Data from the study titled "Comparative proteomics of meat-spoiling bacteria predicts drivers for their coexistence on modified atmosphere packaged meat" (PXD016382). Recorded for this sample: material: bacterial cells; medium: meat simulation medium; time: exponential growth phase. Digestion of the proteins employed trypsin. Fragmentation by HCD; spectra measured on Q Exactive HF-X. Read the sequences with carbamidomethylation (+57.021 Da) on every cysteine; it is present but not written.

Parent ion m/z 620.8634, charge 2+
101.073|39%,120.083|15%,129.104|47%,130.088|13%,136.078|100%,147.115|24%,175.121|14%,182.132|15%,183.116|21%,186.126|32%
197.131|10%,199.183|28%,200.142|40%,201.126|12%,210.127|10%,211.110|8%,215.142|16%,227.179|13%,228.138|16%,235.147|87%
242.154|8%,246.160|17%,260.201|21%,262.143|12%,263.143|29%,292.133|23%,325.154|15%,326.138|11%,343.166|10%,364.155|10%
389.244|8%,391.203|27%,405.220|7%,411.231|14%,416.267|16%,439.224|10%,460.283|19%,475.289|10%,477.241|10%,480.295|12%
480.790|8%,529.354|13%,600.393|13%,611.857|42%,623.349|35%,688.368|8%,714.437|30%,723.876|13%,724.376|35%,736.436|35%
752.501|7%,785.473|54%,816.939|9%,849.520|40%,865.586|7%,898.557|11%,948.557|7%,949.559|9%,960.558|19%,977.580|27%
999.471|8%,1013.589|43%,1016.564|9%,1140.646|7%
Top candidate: QVDIANALGIAR, probability 99%
Theoretical neutral mass: 1239.6935 Da | Precursor mass error: +15.1 ppm | Intensity explained: 31% | Backbone bonds with an ion: 9 of 11 | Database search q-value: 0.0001 | From protein: Putative HTH-type transcriptional regulator AnsR (BTBSAS_10023, A0A1D2KSM2) | Position in protein: 15-26 | Residues the ladder does not order: Q1-V2, G9-I10
Annotation: 785.473 is y(8) | 1013.589 is y(10) | 611.857 is p-H2O²⁺ | 200.142 is a(2) | 101.073 is a(1) | 714.437 is y(7) | 246.160 is y(2) | 416.267 is y(4) | 228.138 is b(2) | 325.154 is b(3)-H2O | 175.121 is y(1) | 529.354 is y(5) | 600.393 is y(6) | 898.557 is y(9) | 326.138 is b(3)-NH3 | 343.166 is b(3) | 439.224 is b(4)-NH3 | 210.127 is b(2)-H2O | 242.154 is int ALG | 211.110 is b(2)-NH3